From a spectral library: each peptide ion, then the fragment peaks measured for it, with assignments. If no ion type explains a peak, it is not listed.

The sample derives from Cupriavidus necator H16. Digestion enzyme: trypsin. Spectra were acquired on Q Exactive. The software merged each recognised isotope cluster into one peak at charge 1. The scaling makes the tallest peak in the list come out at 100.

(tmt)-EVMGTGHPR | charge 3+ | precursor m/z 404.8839
102.056: 12 (imm E)
104.054: 53 (imm M)
110.072: 91 (imm H)
112.088: 15 (imm R-NH3)
158.094: 13 (y1-NH3)
167.094: 26 (internal-GH-CO)
175.120: 63 (y1)
195.089: 12 (internal-GH)
205.121: 13 (y3^2)
230.172: 96 (cleaved tag)
255.147: 24 (y2-NH3)
272.174: 77 (y2)
331.220: 25 (a1)
359.215: 100 (b1)
409.232: 11 (y3)
430.289: 26 (a2)
458.284: 92 (b2)
466.255: 34 (y4)
567.302: 15 (y5)
589.324: 19 (b3)
606.314: 10 (y6-H2O)
624.324: 35 (y6)
646.346: 23 (b4)
Confidence: 0.99

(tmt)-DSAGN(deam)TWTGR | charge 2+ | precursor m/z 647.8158
112.088: 8 (imm R-NH3)
158.093: 9 (y1-NH3)
159.092: 16 (imm W)
175.120: 23 (y1)
215.114: 4 (y2-NH3)
230.171: 57 (cleaved tag)
232.142: 4 (y2)
316.163: 5 (y3-NH3)
345.199: 12 (b1)
432.231: 3 (b2)
475.273: 3 (a3)
503.271: 3 (b3)
519.267: 3 (y4)
560.291: 3 (b4)
620.316: 27 (y5)
675.316: 28 (b5)
758.352: 3 (b6-H2O)
776.363: 13 (b6)
950.430: 13 (y9)
962.443: 3 (b7)
1294.625: 100 (p)
Confidence: 0.99

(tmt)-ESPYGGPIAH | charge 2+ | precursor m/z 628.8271
110.072: 45 (imm H)
136.077: 16 (imm Y)
156.078: 79 (y1)
209.104: 10 (y2-H2O)
227.115: 26 (y2)
230.172: 100 (cleaved tag)
339.204: 7 (internal-GPIA)
359.214: 8 (b1)
446.247: 15 (b2)
543.300: 7 (b3)
706.364: 8 (b4)
763.385: 17 (b5)
792.411: 8 (a6)
820.406: 63 (b6)
917.460: 8 (b7)
1002.547: 14 (a8)
1030.544: 9 (b8)
1083.581: 11 (b9-H2O)
1101.585: 29 (b9)
Confidence: 0.99

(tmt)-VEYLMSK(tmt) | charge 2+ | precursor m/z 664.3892
136.077: 1 (imm Y)
230.172: 55 (cleaved tag)
301.246: 13 (a1)
329.241: 14 (b1)
376.278: 11 (y1)
430.289: 4 (a2)
458.284: 18 (b2)
463.310: 12 (y2)
593.352: 4 (a3)
594.351: 12 (y3)
621.347: 14 (b3)
655.382: 1 (p-H2O^2)
706.435: 2 (a4)
734.432: 14 (b4)
865.472: 7 (b5)
870.499: 8 (y5)
952.501: 2 (b6)
981.530: 2 (y6-H2O)
999.541: 12 (y6)
1327.773: 100 (p)
Confidence: 0.99

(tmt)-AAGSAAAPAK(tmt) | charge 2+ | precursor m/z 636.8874
230.171: 34 (cleaved tag)
273.214: 7 (a1)
301.209: 13 (b1)
344.251: 3 (a2)
372.246: 8 (b2)
376.277: 15 (y1)
429.268: 4 (b3)
447.315: 1 (y2)
488.305: 3 (a4)
516.300: 8 (b4)
544.367: 33 (y3)
559.343: 3 (a5)
587.337: 10 (b5)
615.405: 9 (y4)
630.376: 2 (a6)
658.374: 18 (b6)
686.441: 6 (y5)
701.416: 2 (a7)
729.411: 20 (b7)
757.477: 3 (y6)
844.507: 2 (y7)
897.501: 2 (b9)
901.532: 5 (y8)
972.569: 5 (y9)
1272.772: 100 (p)
Confidence: 0.99